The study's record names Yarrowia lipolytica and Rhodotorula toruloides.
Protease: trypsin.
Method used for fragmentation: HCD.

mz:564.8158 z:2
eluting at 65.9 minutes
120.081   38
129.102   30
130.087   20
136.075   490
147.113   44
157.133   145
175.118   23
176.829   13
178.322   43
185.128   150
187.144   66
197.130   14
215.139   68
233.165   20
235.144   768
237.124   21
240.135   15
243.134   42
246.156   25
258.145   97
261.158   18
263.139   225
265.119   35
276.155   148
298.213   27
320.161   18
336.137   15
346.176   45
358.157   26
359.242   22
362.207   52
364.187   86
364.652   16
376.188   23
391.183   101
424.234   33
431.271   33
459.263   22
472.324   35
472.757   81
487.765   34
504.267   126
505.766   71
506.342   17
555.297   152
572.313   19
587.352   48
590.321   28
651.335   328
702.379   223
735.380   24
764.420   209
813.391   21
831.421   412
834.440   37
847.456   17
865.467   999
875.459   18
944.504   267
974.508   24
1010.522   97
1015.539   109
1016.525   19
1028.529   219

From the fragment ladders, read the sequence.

In neutral form, the 2+ precursor at m/z 564.8158 has a mass of 1127.617 Da.

The y series is read from the C-terminus and starts from water plus a proton (19.018):
y1 175.118: +156.100 = R
y2 246.156: +71.038 = A
y3 359.242: +113.086 = L/I
y4 472.324: +113.082 = L/I
y5 587.352: +115.028 = D
y6 702.379: +115.027 = D
y7 831.421: +129.042 = E
y8 944.504: +113.083 = L/I
y9 1015.539: +71.035 = A
From: last y ion; to: whole peptide (MH+); difference: 113.09 = L/I

b-ion ladder, read starting at the N-terminus, from a single proton (1.007):
b2 185.128: +184.121 = perhaps A + L/I (order unknown)
b3 298.213: +113.085 = L/I

So the match is LAIEDDLLAR, and its mass works out to 1127.619 Da. These steps cannot tell L from I.

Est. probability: 0.99
Peak labels:
mz,ion
175.118,y1+
246.156,y2+
359.242,y3+
472.324,y4+
587.352,y5+
702.379,y6+
831.421,y7+
944.504,y8+
472.757,y8++
1015.539,y9+
185.128,b2+
298.213,b3+
865.467,b8-H2O+
157.133,a2+
Looks chimeric with: VYTLFLDEK (2+), giving y1+ 147.113, b2+ 263.139, y2+ 276.155, b3+ 364.187, y3+ 391.183, y4+ 504.267, y5+ 651.335, y6+ 764.420, y8+ 1028.529